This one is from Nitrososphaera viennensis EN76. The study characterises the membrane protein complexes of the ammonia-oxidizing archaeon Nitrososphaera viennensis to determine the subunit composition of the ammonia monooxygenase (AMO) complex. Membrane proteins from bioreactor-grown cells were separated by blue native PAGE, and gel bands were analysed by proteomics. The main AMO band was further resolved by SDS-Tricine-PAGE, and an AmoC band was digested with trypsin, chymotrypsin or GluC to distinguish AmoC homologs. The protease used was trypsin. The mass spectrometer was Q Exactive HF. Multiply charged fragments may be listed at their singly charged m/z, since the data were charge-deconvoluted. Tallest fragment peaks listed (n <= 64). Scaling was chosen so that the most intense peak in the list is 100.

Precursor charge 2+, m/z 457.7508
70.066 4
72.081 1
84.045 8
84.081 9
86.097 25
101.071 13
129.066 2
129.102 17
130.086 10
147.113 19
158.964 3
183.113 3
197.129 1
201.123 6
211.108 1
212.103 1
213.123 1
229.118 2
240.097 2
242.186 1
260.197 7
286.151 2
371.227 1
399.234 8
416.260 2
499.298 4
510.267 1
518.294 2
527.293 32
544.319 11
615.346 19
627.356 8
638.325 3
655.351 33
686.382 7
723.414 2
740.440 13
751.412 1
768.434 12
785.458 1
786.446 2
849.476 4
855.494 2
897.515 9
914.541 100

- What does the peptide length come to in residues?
  Its length is 9 residues.

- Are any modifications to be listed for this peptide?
  Modifications to report: none.

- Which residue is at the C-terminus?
  Lysine, i.e. K.

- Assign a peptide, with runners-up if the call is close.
  EVAPNSVAK
P(correct): 99%

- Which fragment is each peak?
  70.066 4 Imm-P
72.081 1 Imm-V
84.045 8 Imm-E-H2O
84.081 9 Imm-K-NH3
86.097 25 n/a
101.071 13 n/a
129.066 2 n/a
129.102 17 y1-H2O
130.086 10 y1-NH3
147.113 19 y1
158.964 3 n/a
183.113 3 n/a
197.129 1 n/a
201.123 6 a2
211.108 1 b2-H2O
212.103 1 n/a
213.123 1 n/a
229.118 2 b2
240.097 2 n/a
242.186 1 n/a
260.197 7 n/a
286.151 2 n/a
371.227 1 n/a
399.234 8 n/a
416.260 2 n/a
499.298 4 n/a
510.267 1 n/a
518.294 2 y5
527.293 32 n/a
544.319 11 n/a
615.346 19 y6
627.356 8 n/a
638.325 3 n/a
655.351 33 n/a
686.382 7 y7
723.414 2 n/a
740.440 13 n/a
751.412 1 n/a
768.434 12 n/a
785.458 1 y8
786.446 2 n/a
849.476 4 n/a
855.494 2 n/a
897.515 9 n/a
914.541 100 n/a

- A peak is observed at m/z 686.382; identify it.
  The signal at m/z 686.382 corresponds to y7, namely the last 7 residues (APNSVAK), charge 1+.

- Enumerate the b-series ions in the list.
  b2.